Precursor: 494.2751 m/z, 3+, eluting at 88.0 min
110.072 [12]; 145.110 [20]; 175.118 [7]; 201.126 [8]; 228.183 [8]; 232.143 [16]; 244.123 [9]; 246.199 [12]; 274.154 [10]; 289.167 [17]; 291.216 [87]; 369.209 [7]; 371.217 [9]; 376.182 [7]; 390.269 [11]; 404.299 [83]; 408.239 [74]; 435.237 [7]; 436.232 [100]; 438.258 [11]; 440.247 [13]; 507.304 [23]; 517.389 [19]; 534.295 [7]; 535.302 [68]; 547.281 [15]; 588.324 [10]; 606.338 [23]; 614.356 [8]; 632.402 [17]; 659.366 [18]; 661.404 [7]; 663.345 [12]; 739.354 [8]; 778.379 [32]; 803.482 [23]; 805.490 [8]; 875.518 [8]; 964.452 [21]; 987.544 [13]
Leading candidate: (+144.10)-SGFVAGDADILK(+144.10)
How sure: confident
Close rivals: -
Mods: an iTRAQ 4-plex tag on the N-terminus and an iTRAQ 4-plex tag on K12
Theoretical neutral mass: 1479.8177 Da
Share of listed intensity explained: 71%
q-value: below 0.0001
Order not shown by the fragments: G6-D7
What each peak is: {"y1 +K(+144.10)": 291.216, "y2 +L": 404.299, "y3 +I": 517.389, "y4 +D": 632.402, "y7^2 +GDA": 438.258, "b1 +(+144.10)-S": 232.143, "b2 +G": 289.167, "b3 +F": 436.232, "b4 +V": 535.302, "b5 +A": 606.338, "b7 +GD": 778.379, "b9 +AD": 964.452, "b5-18": 588.324, "a3": 408.239, "a4": 507.304, "tag ion": 145.110}

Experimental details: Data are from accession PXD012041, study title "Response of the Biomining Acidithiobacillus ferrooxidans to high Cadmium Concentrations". organism=Acidithiobacillus ferrooxidans ATCC 53993. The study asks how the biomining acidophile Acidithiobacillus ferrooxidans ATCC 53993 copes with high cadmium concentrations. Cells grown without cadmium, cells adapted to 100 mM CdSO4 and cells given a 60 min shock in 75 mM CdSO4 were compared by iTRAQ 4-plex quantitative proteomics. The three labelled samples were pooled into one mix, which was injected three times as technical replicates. Sample conditions: strain: ATCC 53993; material: cells; itraq mix: control (114), adapted to 100 mM CdSO4 (115), 60 min shock in 75 mM CdSO4 (116). Enzyme used for proteolysis: trypsin. Spectra were acquired on TripleTOF 5600.